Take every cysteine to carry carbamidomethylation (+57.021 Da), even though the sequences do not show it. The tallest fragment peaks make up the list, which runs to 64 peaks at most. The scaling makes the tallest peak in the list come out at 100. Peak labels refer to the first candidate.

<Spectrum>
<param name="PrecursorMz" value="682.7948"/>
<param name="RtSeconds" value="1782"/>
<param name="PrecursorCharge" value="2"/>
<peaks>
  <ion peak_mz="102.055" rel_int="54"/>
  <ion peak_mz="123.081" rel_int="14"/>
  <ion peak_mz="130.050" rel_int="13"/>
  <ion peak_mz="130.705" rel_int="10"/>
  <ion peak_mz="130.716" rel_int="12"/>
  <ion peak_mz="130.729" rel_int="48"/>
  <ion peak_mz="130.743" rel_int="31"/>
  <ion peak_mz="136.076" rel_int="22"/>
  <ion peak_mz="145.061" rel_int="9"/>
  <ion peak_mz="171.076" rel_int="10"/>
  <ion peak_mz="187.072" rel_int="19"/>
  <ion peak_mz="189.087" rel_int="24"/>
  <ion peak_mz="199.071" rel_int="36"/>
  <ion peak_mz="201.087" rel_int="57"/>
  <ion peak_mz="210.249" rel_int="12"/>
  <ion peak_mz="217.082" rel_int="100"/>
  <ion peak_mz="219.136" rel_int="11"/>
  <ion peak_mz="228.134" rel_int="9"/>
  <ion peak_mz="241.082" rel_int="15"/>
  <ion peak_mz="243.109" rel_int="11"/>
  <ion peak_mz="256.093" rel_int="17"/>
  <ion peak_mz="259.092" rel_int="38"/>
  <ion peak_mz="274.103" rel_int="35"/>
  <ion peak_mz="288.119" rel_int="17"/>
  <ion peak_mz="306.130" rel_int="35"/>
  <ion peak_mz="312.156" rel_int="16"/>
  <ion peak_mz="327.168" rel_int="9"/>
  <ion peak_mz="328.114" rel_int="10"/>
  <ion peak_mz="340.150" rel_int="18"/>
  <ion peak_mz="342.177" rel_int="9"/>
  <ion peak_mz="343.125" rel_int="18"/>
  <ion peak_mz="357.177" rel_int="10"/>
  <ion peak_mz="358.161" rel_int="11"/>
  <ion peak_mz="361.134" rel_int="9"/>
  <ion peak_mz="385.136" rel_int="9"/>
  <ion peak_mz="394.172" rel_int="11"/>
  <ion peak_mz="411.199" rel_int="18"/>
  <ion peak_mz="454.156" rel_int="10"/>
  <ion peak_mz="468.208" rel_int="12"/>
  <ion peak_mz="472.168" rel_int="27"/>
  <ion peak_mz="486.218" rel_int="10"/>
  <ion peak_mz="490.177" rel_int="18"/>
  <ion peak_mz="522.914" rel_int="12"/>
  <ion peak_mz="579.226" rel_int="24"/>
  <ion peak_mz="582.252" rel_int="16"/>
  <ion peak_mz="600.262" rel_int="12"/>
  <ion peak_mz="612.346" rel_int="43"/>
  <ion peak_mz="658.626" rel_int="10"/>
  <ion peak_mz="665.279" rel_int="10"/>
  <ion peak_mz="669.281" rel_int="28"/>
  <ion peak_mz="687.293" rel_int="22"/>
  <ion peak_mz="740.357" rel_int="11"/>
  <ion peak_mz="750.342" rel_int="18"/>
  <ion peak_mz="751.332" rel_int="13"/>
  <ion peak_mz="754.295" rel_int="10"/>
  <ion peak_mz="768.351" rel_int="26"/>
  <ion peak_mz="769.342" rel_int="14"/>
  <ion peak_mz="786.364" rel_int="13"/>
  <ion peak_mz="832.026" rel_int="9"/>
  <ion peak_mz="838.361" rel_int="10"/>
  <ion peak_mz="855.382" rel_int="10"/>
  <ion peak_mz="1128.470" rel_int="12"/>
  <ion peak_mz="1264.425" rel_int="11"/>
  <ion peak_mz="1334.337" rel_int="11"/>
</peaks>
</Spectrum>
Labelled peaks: {"306.130": "y3 +SEA", "579.226": "y6 +SGE", "259.092": "b2 +EE", "358.161": "b3 +V", "486.218": "b4 +Q", "600.262": "b5 +N", "687.293": "b6 +S", "786.364": "b7 +V", "201.087": "y2-H2O", "288.119": "y3-H2O", "241.082": "b2-H2O", "340.150": "b3-H2O", "468.208": "b4-H2O", "582.252": "b5-H2O", "669.281": "b6-H2O", "768.351": "b7-H2O", "769.342": "b7-NH3", "855.382": "b8-H2O", "1128.470": "b11-H2O", "102.055": "a1", "256.093": "int(SGE-H2O)", "274.103": "int(SGE)", "342.177": "int(VQN)", "357.177": "int(EVQ)", "361.134": "int(SGES)"}
Candidates, best first:
  EEVQNSVSGESEA [99%]
Modified residues: none
Explained intensity: 43%
Bond coverage: 7 of 12
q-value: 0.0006
Organism: Homo sapiens
Order not shown by the fragments: S8-E10, S11-A13

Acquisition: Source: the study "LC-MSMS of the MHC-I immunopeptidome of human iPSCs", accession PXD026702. Species: Homo sapiens. Recorded for this sample: strain: Fibro-iPSC; material: cells; treatment: untreated; extract: MHC class I immunoprecipitation (W6/32). No digest: the peptides were measured without adding a protease. Instrument: Q Exactive HF.